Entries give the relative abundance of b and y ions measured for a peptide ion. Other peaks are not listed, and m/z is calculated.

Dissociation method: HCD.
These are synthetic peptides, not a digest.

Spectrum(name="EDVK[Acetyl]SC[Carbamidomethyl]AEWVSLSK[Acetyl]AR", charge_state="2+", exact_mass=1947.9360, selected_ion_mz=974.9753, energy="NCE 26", Mz=[175.119, 245.077, 246.156, 344.145, 416.262, 503.294, 514.251, 601.283, 616.378, 703.410, 802.478, 803.406, 832.351, 852.941, 961.393, 988.557, 1117.600, 1147.472, 1188.637, 1246.541, 1348.668, 1435.700, 1605.805], RelativeIntensity=[9, 9, 12, 3, 13, 36, 20, 4, 16, 100, 49, 15, 7, 3, 14, 71, 38, 11, 46, 11, 43, 96, 15], ion=["y_1", "b_2", "y_2", "b_3", "y_3", "y_4", "b_4", "b_5", "y_5", "y_6", "y_7", "y_13²⁺", "b_7", "y_14²⁺", "b_8", "y_8", "y_9", "b_9", "y_10", "b_10", "y_11", "y_12", "y_13"])

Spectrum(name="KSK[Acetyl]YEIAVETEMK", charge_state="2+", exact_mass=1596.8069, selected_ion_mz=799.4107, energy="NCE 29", Mz=[147.113, 278.153, 386.240, 407.196, 431.737, 481.271, 508.244, 549.303, 596.316, 637.286, 678.346, 691.847, 736.355, 807.392, 862.467, 920.476, 961.535, 1049.518, 1090.578, 1191.626, 1212.582, 1320.668, 1451.709, 1469.719], RelativeIntensity=[43, 100, 26, 8, 9, 5, 48, 7, 7, 41, 16, 6, 26, 75, 33, 37, 39, 47, 25, 10, 57, 20, 7, 42], ion=["y_1", "y_2", "b_3", "y_3", "b_7²⁺", "b_8²⁺", "y_4", "b_4", "b_10²⁺", "y_5", "b_5", "y_11²⁺", "y_6", "y_7", "b_7", "y_8", "b_8", "y_9", "b_9", "b_10", "y_10", "b_11", "b_12", "y_12"])

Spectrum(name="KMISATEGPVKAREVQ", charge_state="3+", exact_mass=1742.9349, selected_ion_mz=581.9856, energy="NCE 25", Mz=[147.076, 492.285, 686.365, 742.907, 799.440, 808.427], RelativeIntensity=[27, 27, 36, 82, 18, 100], ion=["y_1", "y_9²⁺", "y_13²⁺", "y_14²⁺", "b_15²⁺", "y_15²⁺"])

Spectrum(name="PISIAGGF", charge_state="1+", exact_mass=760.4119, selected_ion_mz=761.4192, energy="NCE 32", Mz=[166.086, 211.144, 223.108, 280.129, 298.176, 351.166, 411.260, 482.297, 551.282, 596.340], RelativeIntensity=[11, 41, 12, 10, 100, 18, 25, 15, 8, 3], ion=["y_1", "b_2", "y_2", "y_3", "b_3", "y_4", "b_4", "b_5", "y_6", "b_7"])

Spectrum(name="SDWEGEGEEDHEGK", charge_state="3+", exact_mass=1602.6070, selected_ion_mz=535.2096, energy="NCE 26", Mz=[147.113, 203.066, 204.134, 333.177, 389.146, 450.688, 470.236, 515.210, 518.188, 543.720, 585.263, 608.242, 701.281, 714.305, 758.795, 843.348, 900.369, 1029.412, 1086.433, 1215.476], RelativeIntensity=[3, 36, 9, 4, 12, 21, 7, 6, 8, 100, 6, 57, 93, 10, 14, 2, 18, 2, 18, 3], ion=["y_1", "b_2", "y_2", "y_3", "b_3", "y_8²⁺", "y_4", "y_9²⁺", "b_4", "y_10²⁺", "y_5", "y_11²⁺", "y_12²⁺", "y_6", "y_13²⁺", "y_7", "y_8", "y_9", "y_10", "y_11"])

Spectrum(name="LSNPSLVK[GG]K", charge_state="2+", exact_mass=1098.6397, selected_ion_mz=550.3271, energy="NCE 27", Mz=[147.113, 201.123, 315.166, 389.251, 393.248, 450.269, 488.319, 493.785, 499.251, 601.403, 688.435, 785.488, 899.531, 953.541, 986.563], RelativeIntensity=[6, 12, 10, 10, 35, 32, 11, 5, 2, 7, 13, 100, 20, 3, 14], ion=["y_1", "b_2", "b_3", "y_2", "y_6²⁺", "y_7²⁺", "y_3", "y_8²⁺", "b_5", "y_4", "y_5", "y_6", "y_7", "b_8", "y_8"])